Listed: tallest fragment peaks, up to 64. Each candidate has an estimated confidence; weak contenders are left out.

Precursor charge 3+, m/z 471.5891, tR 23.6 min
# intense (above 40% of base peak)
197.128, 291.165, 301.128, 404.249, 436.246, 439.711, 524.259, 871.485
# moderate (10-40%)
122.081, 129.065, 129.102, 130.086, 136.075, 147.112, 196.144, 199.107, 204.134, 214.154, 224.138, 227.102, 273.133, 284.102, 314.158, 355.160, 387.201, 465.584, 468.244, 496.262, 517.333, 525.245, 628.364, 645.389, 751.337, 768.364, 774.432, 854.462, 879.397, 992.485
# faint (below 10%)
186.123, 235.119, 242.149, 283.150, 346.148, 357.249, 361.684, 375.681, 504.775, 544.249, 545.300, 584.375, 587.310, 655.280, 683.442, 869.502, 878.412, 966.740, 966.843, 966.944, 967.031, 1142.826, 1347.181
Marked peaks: [(147.112, "y1"), (204.134, "y2"), (291.165, "y3"), (404.249, "y4"), (517.333, "y5"), (645.389, "y6"), (774.432, "y7"), (871.485, "y8"), (436.246, "y8++"), (504.775, "y9++"), (242.149, "b2"), (768.364, "b6"), (129.102, "y1-H2O"), (130.086, "y1-NH3"), (186.123, "y2-H2O"), (628.364, "y6-NH3"), (854.462, "y8-NH3"), (224.138, "b2-H2O"), (387.201, "b3-H2O"), (524.259, "b4-H2O"), (525.245, "b4-NH3"), (751.337, "b6-NH3"), (375.681, "b6-H2O++"), (878.412, "b7-H2O"), (879.397, "b7-NH3"), (439.711, "b7-H2O++"), (992.485, "b8-NH3"), (214.154, "a2"), (465.584, "p-H2O+++"), (199.107, "PE-CO internal"), (227.102, "PE internal"), (235.119, "HP internal"), (273.133, "YH-CO internal"), (301.128, "YH internal"), (355.160, "PEQ internal"), (468.244, "PEQL internal"), (136.075, "Imm-Y")]
Candidate peptides:
  QIYHPEQLISGK	0.99
Theoretical neutral mass: 1411.7460 Da

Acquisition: The biological material was derived from Spironucleus salmonicida. Sample details: extract: native anti-HA co-immunoprecipitation eluate. The protein sample was treated with trypsin for digestion. Spectra were acquired on Orbitrap Fusion Lumos.